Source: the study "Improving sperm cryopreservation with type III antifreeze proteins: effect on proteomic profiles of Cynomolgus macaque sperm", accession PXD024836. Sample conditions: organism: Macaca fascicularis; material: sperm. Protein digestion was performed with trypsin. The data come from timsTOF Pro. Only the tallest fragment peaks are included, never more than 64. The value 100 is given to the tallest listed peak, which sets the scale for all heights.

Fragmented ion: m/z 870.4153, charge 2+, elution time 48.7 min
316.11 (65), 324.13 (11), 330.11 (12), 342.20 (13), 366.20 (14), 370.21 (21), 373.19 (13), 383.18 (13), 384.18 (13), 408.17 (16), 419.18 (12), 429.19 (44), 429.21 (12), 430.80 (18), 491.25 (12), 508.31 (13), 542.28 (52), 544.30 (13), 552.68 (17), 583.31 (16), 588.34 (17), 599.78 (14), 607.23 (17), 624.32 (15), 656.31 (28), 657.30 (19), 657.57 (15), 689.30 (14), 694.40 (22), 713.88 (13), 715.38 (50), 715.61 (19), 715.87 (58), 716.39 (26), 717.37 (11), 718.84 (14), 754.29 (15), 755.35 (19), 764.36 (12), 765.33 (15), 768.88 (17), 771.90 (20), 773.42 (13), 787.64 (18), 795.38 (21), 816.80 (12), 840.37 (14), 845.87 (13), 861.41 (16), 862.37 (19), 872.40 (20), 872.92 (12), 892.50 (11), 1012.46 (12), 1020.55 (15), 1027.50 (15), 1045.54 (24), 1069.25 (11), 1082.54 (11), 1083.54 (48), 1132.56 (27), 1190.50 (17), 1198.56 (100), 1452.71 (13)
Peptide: N[Deamidated]AELIDPSFQWHGPK (prob. 55%)
Measured neutral mass: 1738.816 Da
Fragment ions: 1198.56: y10 | 316.11: b3 | 542.28: b5 | 1083.54: y9 | 429.19: b4 | 656.31: y11²⁺ | 657.30: b6 | 768.88: y13-NH3²⁺ | 861.41: p-H2O²⁺ | 624.32: y5 | 599.78: y10²⁺ | 342.20: int(LID)